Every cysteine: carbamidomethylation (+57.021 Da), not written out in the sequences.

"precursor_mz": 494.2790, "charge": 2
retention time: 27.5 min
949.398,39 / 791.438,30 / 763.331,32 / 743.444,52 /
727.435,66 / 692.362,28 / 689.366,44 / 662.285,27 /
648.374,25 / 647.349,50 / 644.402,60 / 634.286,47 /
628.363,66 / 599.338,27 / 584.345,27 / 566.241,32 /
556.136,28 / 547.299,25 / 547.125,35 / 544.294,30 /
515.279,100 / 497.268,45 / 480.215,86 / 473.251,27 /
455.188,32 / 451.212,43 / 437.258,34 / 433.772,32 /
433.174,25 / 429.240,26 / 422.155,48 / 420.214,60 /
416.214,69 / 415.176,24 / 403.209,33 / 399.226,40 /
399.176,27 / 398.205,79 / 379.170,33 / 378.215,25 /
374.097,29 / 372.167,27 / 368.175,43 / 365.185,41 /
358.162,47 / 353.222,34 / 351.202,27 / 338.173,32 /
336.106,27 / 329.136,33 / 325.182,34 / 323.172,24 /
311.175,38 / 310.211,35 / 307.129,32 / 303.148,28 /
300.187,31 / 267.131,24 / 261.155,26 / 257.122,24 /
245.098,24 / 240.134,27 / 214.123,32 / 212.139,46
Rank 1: VPVLVDAM[Oxidation]K (0.90)
Modified residues: oxidation on M8 | Chemical formula: C44H78N10O13S | Backbone bonds with an ion: 4 of 8 | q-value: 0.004 | Neutral mass: 986.543 Da | Order not fixed by the main ion series: V1-P2, L4-V5, A7-K9
Fragment matches: 365.185 (y3); 480.215 (y4); 692.362 (y6); 791.438 (y7); 416.214 (y4-CH4SO); 515.279 (y5-CH4SO); 628.363 (y6-CH4SO); 338.173 (y6-NH3^2+); 727.435 (y7-CH4SO)

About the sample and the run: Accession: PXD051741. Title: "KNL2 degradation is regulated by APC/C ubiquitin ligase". The sample was prepared from Arabidopsis thaliana. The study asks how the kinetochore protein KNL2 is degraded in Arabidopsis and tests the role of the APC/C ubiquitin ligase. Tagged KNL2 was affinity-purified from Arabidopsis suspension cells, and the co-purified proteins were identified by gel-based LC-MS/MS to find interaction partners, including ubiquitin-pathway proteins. Sample conditions: extract: IgG bead affinity purification, in-gel tryptic digest. Protease: trypsin. Spectra from maXis.